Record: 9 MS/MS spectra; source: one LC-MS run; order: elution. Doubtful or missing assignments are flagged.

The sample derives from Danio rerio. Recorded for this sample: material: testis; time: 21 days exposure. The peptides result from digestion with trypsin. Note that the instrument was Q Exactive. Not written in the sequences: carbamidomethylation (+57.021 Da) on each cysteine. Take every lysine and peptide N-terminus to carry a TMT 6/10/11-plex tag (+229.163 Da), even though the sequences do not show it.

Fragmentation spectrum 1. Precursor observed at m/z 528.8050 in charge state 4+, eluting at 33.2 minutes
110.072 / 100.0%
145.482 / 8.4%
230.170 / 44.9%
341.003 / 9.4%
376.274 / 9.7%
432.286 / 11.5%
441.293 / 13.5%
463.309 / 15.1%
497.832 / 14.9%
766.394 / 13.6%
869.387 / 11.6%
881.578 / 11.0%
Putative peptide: RPAILTIHDVGMDSK as its M+1 isotope (prob. 0.90)
Modified residues: only the fixed ones | Species: Danio rerio | Observed mass: 2111.191 Da (M+1 peak)
Matched peaks: [(376.27, "y1 +K"), (463.31, "y2 +S"), (766.39, "y5 +GMD"), (881.58, "b6"), (441.29, "b6 2+"), (497.83, "b7 2+ +I"), (432.29, "b6-H2O 2+"), (110.07, "imm. H"), (230.17, "whole tag")]

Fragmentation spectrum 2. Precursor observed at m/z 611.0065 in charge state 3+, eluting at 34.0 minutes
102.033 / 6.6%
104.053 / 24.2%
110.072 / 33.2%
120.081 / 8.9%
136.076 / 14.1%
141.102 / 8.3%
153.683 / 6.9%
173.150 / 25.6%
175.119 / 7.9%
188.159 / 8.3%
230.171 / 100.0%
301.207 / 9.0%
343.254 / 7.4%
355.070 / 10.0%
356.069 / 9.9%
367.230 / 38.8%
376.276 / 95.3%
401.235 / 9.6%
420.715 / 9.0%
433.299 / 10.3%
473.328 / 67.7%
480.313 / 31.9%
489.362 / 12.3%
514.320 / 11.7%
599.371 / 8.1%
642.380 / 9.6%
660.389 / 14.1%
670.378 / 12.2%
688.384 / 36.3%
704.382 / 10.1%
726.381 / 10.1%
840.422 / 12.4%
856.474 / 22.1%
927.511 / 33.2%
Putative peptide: HLMDNLGTETLK as its M+1 isotope (prob. 0.99)
Modified residues: only the fixed ones | Species: Danio rerio | Observed mass: 1829.998 Da (M+1 peak)
Matched peaks: [(376.28, "y1 +K"), (489.36, "y2 +L"), (367.23, "b1 +H"), (480.31, "b2 +L"), (726.38, "b4 +MD"), (840.42, "b5 +N"), (420.72, "b5 2+"), (104.05, "imm. M"), (110.07, "imm. H"), (230.17, "whole tag")]

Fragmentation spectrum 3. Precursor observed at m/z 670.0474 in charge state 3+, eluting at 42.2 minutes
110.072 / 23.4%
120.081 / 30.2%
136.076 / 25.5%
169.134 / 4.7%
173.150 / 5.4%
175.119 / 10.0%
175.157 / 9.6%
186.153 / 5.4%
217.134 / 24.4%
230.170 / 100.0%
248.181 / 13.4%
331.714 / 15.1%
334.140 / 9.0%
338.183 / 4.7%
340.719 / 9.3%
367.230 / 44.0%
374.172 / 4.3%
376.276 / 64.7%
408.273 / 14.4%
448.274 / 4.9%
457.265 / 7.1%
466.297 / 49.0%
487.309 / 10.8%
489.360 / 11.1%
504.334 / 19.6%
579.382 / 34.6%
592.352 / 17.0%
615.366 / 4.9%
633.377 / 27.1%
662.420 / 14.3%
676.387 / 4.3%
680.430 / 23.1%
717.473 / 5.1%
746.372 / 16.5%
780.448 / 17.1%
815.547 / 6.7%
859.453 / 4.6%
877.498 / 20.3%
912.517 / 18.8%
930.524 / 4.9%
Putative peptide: HVITYSISPFEQK as its M+1 isotope (prob. 0.99)
Modified residues: only the fixed ones | Species: Danio rerio | Observed mass: 2007.120 Da (M+1 peak)
Matched peaks: [(376.28, "y1 +K"), (504.33, "y2 +Q"), (633.38, "y3 +E"), (780.45, "y4 +F"), (877.50, "y5 +P"), (367.23, "b1 +H"), (466.30, "b2 +V"), (579.38, "b3 +I"), (680.43, "b4 +T"), (340.72, "b4 2+"), (930.52, "b6 +YS"), (487.31, "y2-NH3"), (615.37, "y3-H2O"), (662.42, "b4-H2O"), (331.71, "b4-H2O 2+"), (912.52, "b6-H2O"), (374.17, "int(PFE)"), (110.07, "imm. H"), (120.08, "imm. F"), (136.08, "imm. Y"), (230.17, "whole tag")]

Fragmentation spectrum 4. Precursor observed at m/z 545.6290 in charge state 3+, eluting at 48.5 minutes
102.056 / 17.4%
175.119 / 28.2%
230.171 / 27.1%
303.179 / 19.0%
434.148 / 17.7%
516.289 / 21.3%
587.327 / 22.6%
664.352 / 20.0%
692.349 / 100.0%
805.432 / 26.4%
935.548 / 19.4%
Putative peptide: TMTELEIAVNQR as its M+1 isotope (prob. 0.99)
Modified residues: only the fixed ones | Species: Danio rerio | Observed mass: 1633.865 Da (M+1 peak)
Matched peaks: [(175.12, "y1 +R"), (303.18, "y2 +Q"), (516.29, "y4 +VN"), (587.33, "y5 +A"), (692.35, "b4"), (805.43, "b5 +L"), (664.35, "a4"), (102.06, "imm. E"), (230.17, "whole tag")]

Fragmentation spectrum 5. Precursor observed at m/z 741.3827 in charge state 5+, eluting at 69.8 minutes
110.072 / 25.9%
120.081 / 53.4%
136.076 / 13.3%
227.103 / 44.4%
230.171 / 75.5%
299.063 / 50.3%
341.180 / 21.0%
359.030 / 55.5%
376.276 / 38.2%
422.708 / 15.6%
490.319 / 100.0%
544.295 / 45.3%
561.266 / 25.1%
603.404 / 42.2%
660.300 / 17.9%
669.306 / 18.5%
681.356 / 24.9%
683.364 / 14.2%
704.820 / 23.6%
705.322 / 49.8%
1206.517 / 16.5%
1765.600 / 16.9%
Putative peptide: DAQHYYNSEAFGVDFSKPEIAAAEINK as its M+1 isotope (prob. 0.90)
Modified residues: only the fixed ones | Observed mass: 3701.877 Da (M+1 peak)
Matched peaks: [(376.28, "y1 +K"), (490.32, "y2 +N"), (603.40, "y3 +I"), (544.30, "b3 +DAQ"), (681.36, "b4 +H"), (341.18, "b4 2+"), (422.71, "b5 2+ +Y"), (561.27, "b7 2+ +YN"), (669.31, "b9 2+ +SE"), (704.82, "b10 2+ +A"), (660.30, "b9-H2O 2+"), (227.10, "int(PE)"), (110.07, "imm. H"), (120.08, "imm. F"), (136.08, "imm. Y"), (230.17, "whole tag"), (705.32, "b10 2+ isotope")]

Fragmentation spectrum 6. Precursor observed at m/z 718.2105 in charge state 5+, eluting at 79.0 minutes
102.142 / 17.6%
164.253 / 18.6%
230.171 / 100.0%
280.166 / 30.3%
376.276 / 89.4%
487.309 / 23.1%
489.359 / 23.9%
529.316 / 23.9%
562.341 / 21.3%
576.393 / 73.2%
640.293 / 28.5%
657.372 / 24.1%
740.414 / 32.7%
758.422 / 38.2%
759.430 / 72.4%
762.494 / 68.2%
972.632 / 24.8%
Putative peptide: AVEQTLSTNVEKPALDDQTLPLSVSLK as its M+3 isotope (prob. 0.55); or AVEQTLSTN[+0.9840]VEKPALDDQTLPLSVSLK as its M+2 isotope (prob. 0.25); or AVEQTLSTNVEKPALDDQ[+0.9840]TLPLSVSLK as its M+2 isotope (prob. 0.05)
Species: Danio rerio | Observed mass: 3586.016 Da (M+3 peak)
Matched peaks for the leading candidate: [(376.28, "y1 +K"), (489.36, "y2 +L"), (576.39, "y3 +S"), (762.49, "y5 +SV"), (972.63, "y7 +PL"), (529.32, "b3 +AVE"), (657.37, "b4 +Q"), (758.42, "b5 +T"), (740.41, "b5-H2O"), (487.31, "int(EK)"), (640.29, "int(PALDDQ)"), (230.17, "whole tag"), (759.43, "b5 isotope")]

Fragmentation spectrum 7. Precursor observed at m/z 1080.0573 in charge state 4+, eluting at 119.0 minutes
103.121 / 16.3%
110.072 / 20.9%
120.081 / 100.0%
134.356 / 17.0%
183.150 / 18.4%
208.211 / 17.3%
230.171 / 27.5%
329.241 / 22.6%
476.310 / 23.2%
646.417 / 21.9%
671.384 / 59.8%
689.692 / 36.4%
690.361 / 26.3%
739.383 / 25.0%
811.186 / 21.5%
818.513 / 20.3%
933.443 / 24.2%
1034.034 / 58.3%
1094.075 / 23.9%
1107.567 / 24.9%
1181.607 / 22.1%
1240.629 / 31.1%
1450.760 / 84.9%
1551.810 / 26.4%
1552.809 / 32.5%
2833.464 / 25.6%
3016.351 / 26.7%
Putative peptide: VFLGQSIDNLHSHFQNFFQVITPLGSQVM[+15.9949]DATNPIR as its M+1 isotope (prob. 0.45); or VFLGQSIDNLHSHFQNFFQVITP[+15.9949]LGSQVMDATNPIR as its M+1 isotope (prob. 0.10); or another sequence or form (prob. 0.45)
Observed mass: 4316.200 Da (M+1 peak)
Matched peaks for the leading candidate: [(671.38, "y6"), (933.44, "y8 +M[+15.9949]D"), (1181.61, "y31 3+"), (329.24, "b1 +V"), (476.31, "b2 +F"), (646.42, "b4 +LG"), (1034.03, "b16 2+"), (689.69, "b16 3+"), (1107.57, "b17 2+ +F"), (1240.63, "y12-CH4SO"), (1450.76, "y14-CH4SO"), (1551.81, "y15-CH4SO"), (110.07, "imm. H"), (120.08, "imm. F"), (230.17, "whole tag"), (1552.81, "y15-CH4SO isotope")]

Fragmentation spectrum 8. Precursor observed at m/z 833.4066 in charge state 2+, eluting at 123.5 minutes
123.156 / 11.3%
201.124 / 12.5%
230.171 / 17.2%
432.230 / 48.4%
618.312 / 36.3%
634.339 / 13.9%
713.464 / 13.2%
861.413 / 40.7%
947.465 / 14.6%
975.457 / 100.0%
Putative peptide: SDWWGNLVTDLM (prob. 0.80); or another sequence or form (prob. 0.20)
Observed mass: 1664.799 Da
Matched peaks: [(432.23, "b2 +SD"), (618.31, "b3 +W"), (861.41, "b5 +WG"), (975.46, "b6 +N"), (201.12, "int(VT)"), (230.17, "whole tag")]

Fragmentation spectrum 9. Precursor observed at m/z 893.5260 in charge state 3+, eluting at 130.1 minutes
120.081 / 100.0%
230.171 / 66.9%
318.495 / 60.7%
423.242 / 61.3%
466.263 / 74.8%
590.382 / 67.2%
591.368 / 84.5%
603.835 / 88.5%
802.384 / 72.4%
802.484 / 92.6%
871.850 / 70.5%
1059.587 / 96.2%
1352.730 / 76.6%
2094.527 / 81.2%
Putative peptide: SGTITIEQFLEIVLTLVSQK as its M+1 isotope (prob. 0.60); or another sequence or form (prob. 0.40)
Observed mass: 2677.556 Da (M+1 peak)
Matched peaks: [(591.37, "y3 +SQK"), (802.48, "b6"), (1059.59, "b8 +EQ"), (120.08, "imm. F"), (230.17, "whole tag")]